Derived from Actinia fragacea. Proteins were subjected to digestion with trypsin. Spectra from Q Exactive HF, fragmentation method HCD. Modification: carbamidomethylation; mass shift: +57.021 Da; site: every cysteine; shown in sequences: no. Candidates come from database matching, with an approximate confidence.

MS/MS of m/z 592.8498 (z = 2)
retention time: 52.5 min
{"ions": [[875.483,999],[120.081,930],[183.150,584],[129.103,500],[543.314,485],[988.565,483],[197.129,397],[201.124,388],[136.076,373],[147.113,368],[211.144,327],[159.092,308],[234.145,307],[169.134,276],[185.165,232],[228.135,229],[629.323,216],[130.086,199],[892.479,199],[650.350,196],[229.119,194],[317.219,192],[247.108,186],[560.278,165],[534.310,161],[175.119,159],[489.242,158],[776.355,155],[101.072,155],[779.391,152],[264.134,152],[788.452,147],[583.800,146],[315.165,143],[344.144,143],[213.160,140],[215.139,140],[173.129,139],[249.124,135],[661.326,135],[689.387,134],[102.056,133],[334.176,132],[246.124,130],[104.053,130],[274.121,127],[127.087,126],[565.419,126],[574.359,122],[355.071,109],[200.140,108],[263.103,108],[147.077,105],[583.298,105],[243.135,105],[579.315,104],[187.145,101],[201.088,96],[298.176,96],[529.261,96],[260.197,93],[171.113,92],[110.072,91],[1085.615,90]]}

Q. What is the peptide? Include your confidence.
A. VPLSVDNLISK (0.99)

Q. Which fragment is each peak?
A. 129.10 y1-H2O, 130.09 y1-NH3, 147.11 y1, 169.13 a2, 197.13 b2, 234.15 y2, 298.18 internal-PLS, 534.31 y10-H2O(2+), 543.31 y10(2+), 574.36 y5, 689.39 y6, 788.45 y7, 875.48 y8, 988.57 y9, 1085.62 y10

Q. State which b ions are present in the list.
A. b2.

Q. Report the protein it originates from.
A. Uncharacterized protein LOC116289321 (LOC116289321, A0A6P8HHI5, Actinia tenebrosa), residues 3345 to 3355.

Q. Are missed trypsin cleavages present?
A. Zero missed sites.

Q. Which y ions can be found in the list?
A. y1, y2, y5, y6, y7, y8, y9 and y10.